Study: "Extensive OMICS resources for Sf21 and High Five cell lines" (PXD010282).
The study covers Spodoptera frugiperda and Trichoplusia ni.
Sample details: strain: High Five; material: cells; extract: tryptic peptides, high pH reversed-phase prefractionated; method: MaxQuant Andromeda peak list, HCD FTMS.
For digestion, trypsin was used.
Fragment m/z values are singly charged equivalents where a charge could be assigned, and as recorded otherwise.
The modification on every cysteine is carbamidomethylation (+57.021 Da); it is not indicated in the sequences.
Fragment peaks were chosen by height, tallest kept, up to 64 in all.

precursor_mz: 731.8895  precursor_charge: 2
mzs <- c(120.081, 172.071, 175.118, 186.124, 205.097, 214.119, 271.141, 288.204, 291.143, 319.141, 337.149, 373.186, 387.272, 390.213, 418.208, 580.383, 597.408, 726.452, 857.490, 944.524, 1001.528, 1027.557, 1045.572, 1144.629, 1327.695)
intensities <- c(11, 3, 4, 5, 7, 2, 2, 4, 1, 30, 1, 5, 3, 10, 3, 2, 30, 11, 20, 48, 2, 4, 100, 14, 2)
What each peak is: 175.118 is y1 | 288.204 is y2 | 387.272 is y3 | 597.408 is y5 | 726.452 is y6 | 857.490 is y7 | 944.524 is y8 | 1045.572 is y9 | 205.097 is b2 | 319.141 is b3 | 418.208 is b4 | 580.383 is y5-NH3 | 1027.557 is y9-H2O | 291.143 is a3 | 390.213 is a4 | 172.071 is internal GN | 186.124 is internal NV-CO | 214.119 is internal NV | 271.141 is internal GNV | 120.081 is immonium F
Interpretation: FGNVTSMEPIVLR (confidence 0.99)
Modified residues: none
Chemical formula: C65H107N17O19S
Calculated monoisotopic mass: 1461.7650 Da
Matched intensity: 92%
Residues the ladder does not order: F1-G2, P9-I10